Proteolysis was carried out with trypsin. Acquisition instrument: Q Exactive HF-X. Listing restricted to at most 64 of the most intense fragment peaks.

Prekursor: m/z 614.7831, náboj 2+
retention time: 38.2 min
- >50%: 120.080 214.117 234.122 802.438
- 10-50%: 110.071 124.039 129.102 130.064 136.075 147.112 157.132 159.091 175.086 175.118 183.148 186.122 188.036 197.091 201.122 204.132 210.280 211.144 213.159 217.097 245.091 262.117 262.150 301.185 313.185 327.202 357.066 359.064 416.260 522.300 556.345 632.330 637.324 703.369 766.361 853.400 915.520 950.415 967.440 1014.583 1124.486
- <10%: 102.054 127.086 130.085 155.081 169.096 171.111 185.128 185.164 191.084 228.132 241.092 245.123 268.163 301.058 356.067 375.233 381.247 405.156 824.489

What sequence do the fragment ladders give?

For precursor m/z 614.7831 and charge 2+: neutral mass 1227.552 Da.

Take water plus a proton (19.018) as the start and read the y series from the C-terminus:
y1 175.118: +156.100 = R
y2 262.150: +87.032 = S
y3 375.233: +113.083 = L/I
y4 522.300: +147.067 = F
y5 637.324: +115.024 = D
y6 766.361: +129.037 = E
y7 853.400: +87.039 = S
y8 967.440: +114.040 = N
Subtracting the last y ion from MH+: 261.12 = maybe F + N; order not shown

Partial sequence: <gap 261.12>NSEDFLSR. Any L could be I.

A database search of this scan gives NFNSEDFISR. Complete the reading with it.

261.12: NF, 261.111 by calculation
Peptide mass: 1227.552 Da (calculated).

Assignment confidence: confident
Labelled peaks: 102.054 immonium E; 120.080 immonium F; 175.118 y1; 234.122 a2; 245.091 b2-NH3; 245.123 y2-NH3; 262.117 b2; 262.150 y2; 375.233 y3; 522.300 y4; 637.324 y5; 766.361 y6; 853.400 y7; 950.415 y8-NH3; 967.440 y8